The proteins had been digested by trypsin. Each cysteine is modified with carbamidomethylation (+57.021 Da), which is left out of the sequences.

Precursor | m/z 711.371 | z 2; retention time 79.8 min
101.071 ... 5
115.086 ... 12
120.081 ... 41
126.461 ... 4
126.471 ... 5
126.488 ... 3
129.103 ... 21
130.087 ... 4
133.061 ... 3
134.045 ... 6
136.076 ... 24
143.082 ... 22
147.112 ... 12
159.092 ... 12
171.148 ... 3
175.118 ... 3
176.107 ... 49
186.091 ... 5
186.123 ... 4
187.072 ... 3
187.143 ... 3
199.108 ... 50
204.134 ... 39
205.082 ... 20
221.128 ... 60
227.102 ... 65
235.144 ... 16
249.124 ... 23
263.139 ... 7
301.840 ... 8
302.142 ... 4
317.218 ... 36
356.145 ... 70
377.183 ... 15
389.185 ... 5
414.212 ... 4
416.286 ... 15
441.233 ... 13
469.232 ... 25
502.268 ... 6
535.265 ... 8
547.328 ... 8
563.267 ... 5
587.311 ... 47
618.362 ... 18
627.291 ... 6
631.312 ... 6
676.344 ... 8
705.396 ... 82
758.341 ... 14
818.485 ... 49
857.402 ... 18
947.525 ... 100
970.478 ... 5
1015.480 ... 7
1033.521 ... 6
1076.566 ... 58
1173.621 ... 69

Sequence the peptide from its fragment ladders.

The uncharged mass of the precursor at m/z 711.371 (2+) is 1420.727 Da.

y ladder, read from the C-terminal end, beginning with water plus a proton (19.018):
y1 147.112: +128.094 = K
y2 204.134: +57.022 = G
y3 317.218: +113.084 = L/I
y4 416.286: +99.068 = V
y5 547.328: +131.042 = M
y6 618.362: +71.034 = A
y7 705.396: +87.034 = S
y8 818.485: +113.089 = L/I
y9 947.525: +129.040 = E
y10 1076.566: +129.041 = E
y11 1173.621: +97.055 = P
The gap from the last y ion to the whole peptide (MH+) is 248.11, which corresponds to possibly F + T

Result: <gap 248.11>PEELSAMVLGK, incomplete where a mass is shown. Read L as L or I.

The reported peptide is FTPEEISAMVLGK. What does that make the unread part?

The gap of 248.11 is FT, calculated 248.116.
Whole peptide: calculated 1420.727 Da, measured 1420.727.

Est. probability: 99%
Labelled peaks: 947.525 is y9, 705.396 is y7, 356.145 is internal-PEE, 1173.621 is y11, 227.102 is internal-PE, 221.128 is a2, 1076.566 is y10, 199.108 is internal-TP, 818.485 is y8, 587.311 is y11(2+), 120.081 is F immonium, 204.134 is y2, 317.218 is y3, 469.232 is internal-PEEI, 249.124 is b2, 129.103 is y1-18, 618.362 is y6, 857.402 is b8-18, 416.286 is y4, 147.112 is y1, 547.328 is y5, 389.185 is internal-SAMV, 130.087 is y1-17, 186.123 is y2-18